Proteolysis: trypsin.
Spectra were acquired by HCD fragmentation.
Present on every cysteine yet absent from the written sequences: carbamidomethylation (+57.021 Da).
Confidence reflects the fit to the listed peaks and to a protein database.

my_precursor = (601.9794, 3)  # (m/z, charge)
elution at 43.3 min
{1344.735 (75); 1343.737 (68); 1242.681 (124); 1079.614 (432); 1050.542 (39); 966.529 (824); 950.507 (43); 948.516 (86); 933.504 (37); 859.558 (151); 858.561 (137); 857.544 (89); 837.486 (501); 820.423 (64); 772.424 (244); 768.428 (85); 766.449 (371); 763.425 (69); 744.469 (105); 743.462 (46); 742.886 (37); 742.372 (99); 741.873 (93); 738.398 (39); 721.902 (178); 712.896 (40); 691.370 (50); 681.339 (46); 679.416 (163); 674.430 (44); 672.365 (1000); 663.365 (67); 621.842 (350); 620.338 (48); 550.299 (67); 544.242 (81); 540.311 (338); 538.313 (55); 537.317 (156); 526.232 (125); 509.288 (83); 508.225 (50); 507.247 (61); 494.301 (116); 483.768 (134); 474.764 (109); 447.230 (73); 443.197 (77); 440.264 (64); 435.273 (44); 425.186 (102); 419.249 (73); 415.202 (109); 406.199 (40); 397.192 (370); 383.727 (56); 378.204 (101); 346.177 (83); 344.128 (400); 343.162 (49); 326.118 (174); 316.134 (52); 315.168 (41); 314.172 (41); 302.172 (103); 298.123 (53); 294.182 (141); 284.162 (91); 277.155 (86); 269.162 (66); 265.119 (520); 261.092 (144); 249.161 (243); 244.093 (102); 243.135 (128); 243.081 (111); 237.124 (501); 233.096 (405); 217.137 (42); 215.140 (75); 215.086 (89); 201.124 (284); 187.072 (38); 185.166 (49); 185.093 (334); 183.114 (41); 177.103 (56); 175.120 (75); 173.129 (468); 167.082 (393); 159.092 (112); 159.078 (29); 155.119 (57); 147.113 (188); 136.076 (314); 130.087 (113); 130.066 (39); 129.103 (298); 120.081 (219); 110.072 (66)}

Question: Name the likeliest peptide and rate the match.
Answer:
1. EMTVTYIEASGKSLFK 99%

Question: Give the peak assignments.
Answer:
* 672.365 = y12 2+
* 966.529 = y9
* 265.119 = int(TY)
* 237.124 = int(TY-CO)
* 837.486 = y8
* 173.129 = int(TV-CO)
* 1079.614 = y10
* 233.096 = a2
* 344.128 = b3-H2O
* 766.449 = y7
* 621.842 = y11 2+
* 540.311 = y10 2+
* 136.076 = Imm-Y
* 129.103 = y1-H2O
* 201.124 = int(TV)
* 772.424 = y14 2+
* 120.081 = Imm-F
* 147.113 = y1
* 721.902 = y13 2+
* 679.416 = y6
* 261.092 = b2
* 294.182 = y2
* 483.768 = y9 2+
* 243.135 = int(IE)
* 1242.681 = y11
* 494.301 = y4
* 130.087 = y1-NH3
* 243.081 = b2-H2O
* 474.764 = y9-H2O 2+
* 302.172 = int(TVT)
* 378.204 = int(TYI)
* 284.162 = int(TVT-H2O)
* 277.155 = y2-NH3
* 948.516 = y9-H2O
* 544.242 = b5-H2O
* 443.197 = b4-H2O
* 215.140 = int(IE-CO)
* 1344.735 = y12 isotope
* 419.249 = y8 2+
* 763.425 = y14-H2O 2+
* 1343.737 = y12
* 663.365 = y12-H2O 2+
* 507.247 = int(TYIE)
* 383.727 = y7 2+
* 183.114 = int(TV-H2O)
* 314.172 = int(IEA)
* 406.199 = int(YIE)
* 712.896 = y13-H2O 2+
* 159.078 = int(AS)

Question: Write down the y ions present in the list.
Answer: y1, y2, y4, y6, y7, y8, y9, y10, y11, y12, y13 and y14.